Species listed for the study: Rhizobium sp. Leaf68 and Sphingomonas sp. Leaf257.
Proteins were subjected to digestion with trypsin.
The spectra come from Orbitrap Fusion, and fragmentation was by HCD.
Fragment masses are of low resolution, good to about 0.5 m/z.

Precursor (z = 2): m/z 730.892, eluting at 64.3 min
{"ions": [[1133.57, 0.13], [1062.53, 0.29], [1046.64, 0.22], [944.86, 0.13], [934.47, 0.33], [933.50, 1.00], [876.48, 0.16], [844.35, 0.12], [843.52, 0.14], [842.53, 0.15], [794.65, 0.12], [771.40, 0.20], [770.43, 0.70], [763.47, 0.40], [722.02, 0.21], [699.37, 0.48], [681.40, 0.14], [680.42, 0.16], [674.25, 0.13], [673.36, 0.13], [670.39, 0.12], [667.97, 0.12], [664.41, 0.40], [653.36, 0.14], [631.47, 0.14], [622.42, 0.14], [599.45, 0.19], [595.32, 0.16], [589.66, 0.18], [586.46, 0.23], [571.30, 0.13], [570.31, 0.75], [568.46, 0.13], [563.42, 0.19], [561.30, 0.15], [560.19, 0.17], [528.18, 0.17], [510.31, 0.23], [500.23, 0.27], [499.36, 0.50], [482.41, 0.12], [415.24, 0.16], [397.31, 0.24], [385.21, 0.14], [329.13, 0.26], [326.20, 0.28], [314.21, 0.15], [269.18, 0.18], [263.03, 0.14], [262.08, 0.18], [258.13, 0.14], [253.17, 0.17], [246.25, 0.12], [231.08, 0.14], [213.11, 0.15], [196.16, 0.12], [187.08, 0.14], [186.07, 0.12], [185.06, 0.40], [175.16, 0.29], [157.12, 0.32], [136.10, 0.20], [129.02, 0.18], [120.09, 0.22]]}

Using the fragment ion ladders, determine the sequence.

The precursor is at m/z 730.892, its charge is 2+, and its neutral mass is 1459.769 Da.

y series read C-terminus first; origin at water plus a proton (19.018):
y1 175.16: +156.14 = R
y? 499.36: +324.20 = a gap that this step does not resolve
y? 570.31: +70.95 = A
y? 699.37: +129.06 = E
y? 770.43: +71.06 = A
y? 933.50: +163.07 = Y
y? 1046.64: +113.14 = L/I
How far from the last y ion to MH+? 414.14 = a gap that this step does not resolve

Here is the b series, read from the N-terminus and starting from a proton (1.007):
b2 185.06: +184.05 = tentatively A + L/I, or P + S, order unknown
b3 314.21: +129.15 = E
b4 415.24: +101.03 = T
b5 528.18: +112.94 = L/I

These steps get as far as [gap 184.05]ETLYAEA[gap 324.20]R, leaving the gaps open. L = Leu or Ile.

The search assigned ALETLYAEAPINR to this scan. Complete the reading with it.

AL accounts for the 184.05 gap (calc. 184.121).
PIN accounts for the 324.20 gap (calc. 324.180).
Whole peptide: calculated 1459.767 Da, measured 1459.769.

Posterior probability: 0.99
Annotation: 136.10: immonium Y | 157.12: a2 | 175.16: y1 | 185.06: b2 | 314.21: b3 | 385.21: y3-NH3 | 397.31: b4-H2O | 415.24: b4 | 499.36: y4 | 510.31: b5-H2O | 528.18: b5 | 570.31: y5 | 571.30: y5 iso1 | 673.36: b6-H2O | 699.37: y6 | 722.02: precursor-H2O²⁺ | 770.43: y7 | 771.40: y7 iso1 | 933.50: y8 | 934.47: y8 iso1 | 1046.64: y9